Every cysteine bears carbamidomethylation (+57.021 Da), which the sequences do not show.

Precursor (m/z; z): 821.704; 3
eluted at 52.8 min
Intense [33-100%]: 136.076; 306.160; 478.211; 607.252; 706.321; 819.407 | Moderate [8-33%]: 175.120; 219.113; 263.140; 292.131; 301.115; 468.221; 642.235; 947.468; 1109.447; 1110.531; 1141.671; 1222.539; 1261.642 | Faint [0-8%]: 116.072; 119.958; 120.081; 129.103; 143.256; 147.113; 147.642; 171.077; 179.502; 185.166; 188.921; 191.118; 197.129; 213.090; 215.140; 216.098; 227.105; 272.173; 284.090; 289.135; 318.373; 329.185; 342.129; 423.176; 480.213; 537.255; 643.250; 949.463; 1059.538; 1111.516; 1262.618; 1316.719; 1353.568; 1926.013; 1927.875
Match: ANDPDEGPNAQIMYQIVEGDMR
Confidence in the match: 99%
Modifications: none
Cleavages seen: 12 of 21
From protein: Cadherin EGF LAG seven-pass G-type receptor 1 (CELSR1, Q9NYQ6)
Position in protein: 1023-1044
Residues whose order the peaks leave open: A1-D3, P4-E6, G7-Q11, G19-D20
Annotation: 175.120 = y1, 306.160 = y2, 478.211 = y4, 607.252 = y5, 706.321 = y6, 819.407 = y7, 947.468 = y8, 1110.531 = y9, 301.115 = b3, 642.235 = b6, 1109.447 = b11, 1222.539 = b12, 1353.568 = b13, 289.135 = y2-NH3, 284.090 = b3-NH3, 292.131 = internal YQ, 342.129 = internal PDE, 136.076 = imm. Y

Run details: The sample was obtained from Homo sapiens. The protease here was trypsin. Fragmentation method: HCD.